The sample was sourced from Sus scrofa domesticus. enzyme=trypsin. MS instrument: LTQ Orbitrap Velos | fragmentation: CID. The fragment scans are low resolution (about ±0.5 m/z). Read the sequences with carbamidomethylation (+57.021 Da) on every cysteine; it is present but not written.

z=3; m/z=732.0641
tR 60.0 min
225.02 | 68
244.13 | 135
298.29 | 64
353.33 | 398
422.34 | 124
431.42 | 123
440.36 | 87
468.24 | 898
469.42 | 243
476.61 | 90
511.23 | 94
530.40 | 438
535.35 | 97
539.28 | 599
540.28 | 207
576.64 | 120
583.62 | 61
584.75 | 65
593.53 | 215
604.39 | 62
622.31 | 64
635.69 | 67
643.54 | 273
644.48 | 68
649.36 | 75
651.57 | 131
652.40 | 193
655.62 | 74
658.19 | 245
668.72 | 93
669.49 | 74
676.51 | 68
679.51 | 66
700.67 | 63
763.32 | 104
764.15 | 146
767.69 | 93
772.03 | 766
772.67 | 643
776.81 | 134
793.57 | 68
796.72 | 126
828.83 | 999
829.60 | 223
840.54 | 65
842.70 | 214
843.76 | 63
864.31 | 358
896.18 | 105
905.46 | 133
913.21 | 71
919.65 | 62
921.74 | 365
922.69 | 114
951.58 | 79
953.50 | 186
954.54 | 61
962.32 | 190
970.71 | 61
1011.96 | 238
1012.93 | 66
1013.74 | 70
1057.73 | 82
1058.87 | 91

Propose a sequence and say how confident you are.
(-17.03)-QIQDAIDLEKSQQALVQKR - secure, 99%

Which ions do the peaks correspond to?
y14²⁺ 828.83 | b4 468.24 | y13²⁺ 772.03 | b5 539.28 | y4 530.40 | b3 or y9³⁺ 353.33 | y16²⁺ 921.74 | y15²⁺ 864.31 | y5 643.54 | y11²⁺ 658.19 | b4+i 469.42 | y10²⁺ 593.53 | y7 842.70 | b5+i 540.28 | b6 652.40 | b14²⁺ 776.81 | y3 431.42 | y15³⁺ 576.64 | b14-H2O²⁺ 767.69 | y9 1057.73 | y5+i 644.48 | y7+i 843.76 | y8 970.71

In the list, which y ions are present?
y3, y4, y5, y7, y8, y9, y10, y11, y13, y14, y15 and y16.